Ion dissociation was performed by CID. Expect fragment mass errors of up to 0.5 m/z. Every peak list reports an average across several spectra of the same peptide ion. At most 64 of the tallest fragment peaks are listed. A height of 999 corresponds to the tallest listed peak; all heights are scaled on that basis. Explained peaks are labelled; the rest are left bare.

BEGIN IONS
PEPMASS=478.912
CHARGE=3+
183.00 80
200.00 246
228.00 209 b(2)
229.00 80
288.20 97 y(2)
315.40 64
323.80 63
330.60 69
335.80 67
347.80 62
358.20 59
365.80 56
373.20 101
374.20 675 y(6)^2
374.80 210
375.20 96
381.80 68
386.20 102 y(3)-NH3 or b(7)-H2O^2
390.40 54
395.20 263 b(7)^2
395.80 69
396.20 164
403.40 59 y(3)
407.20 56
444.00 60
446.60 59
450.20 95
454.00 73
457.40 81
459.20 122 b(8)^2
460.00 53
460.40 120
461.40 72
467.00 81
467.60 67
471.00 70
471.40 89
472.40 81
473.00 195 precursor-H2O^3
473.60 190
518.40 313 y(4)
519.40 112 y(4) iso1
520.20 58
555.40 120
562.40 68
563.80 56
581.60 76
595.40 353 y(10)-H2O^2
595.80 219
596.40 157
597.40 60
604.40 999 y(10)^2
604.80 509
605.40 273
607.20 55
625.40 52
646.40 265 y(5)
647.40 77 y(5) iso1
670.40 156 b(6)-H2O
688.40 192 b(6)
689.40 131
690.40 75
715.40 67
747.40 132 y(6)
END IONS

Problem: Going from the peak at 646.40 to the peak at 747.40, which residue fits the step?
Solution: Observed difference: 101.00. Matching residue: threonine (T). Residue mass: 101.05.

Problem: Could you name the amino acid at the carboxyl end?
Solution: Arginine, R.

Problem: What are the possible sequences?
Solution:
1. NLPYSITQDDLR: 99%